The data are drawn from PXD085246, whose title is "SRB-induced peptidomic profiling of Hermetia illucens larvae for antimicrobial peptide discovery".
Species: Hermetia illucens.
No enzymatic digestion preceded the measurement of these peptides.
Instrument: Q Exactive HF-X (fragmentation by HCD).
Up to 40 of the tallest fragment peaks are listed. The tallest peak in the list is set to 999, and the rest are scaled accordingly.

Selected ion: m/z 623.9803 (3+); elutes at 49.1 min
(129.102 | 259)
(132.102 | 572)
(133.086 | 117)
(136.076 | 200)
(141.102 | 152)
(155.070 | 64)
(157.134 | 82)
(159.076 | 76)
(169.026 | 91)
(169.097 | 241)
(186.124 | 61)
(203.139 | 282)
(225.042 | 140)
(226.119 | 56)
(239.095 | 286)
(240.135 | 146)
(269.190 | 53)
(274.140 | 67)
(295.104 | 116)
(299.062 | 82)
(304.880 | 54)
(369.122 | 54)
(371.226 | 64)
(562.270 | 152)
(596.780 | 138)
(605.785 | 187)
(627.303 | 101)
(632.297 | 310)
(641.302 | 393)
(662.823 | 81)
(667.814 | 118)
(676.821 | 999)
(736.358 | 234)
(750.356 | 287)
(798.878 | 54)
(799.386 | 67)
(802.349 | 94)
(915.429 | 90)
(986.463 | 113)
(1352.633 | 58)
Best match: ASSYNAHAIAHSAAFPAIA
Estimated confidence: secure
Modified residues: none
Molecular formula: C84H124N24O25
Theoretical neutral mass: 1868.9169 Da
Matched intensity: 60%
Bonds covered: 11 of 18
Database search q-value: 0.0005
Protein match: Uncharacterized protein (HERILL_LOCUS5691, A0A7R8ULH2)
Species: Hermetia illucens
Neutral mass: 1868.919 Da
Residues the ladder does not order: A1-S2, S3-A8, I18-A19
Peak identities:
676.821 b14 2+
641.302 b13 2+
632.297 b13-H2O 2+
750.356 b15 2+
203.139 y2
169.097 PA internal
136.076 Imm-Y
605.785 b12 2+
141.102 PA-CO internal
562.270 b11 2+
596.780 b12-H2O 2+
667.814 b14-H2O 2+
986.463 b10
802.349 b8
915.429 b9
159.076 b2
799.386 b16 2+ isotope
371.226 y4
1352.633 b14
798.878 b16 2+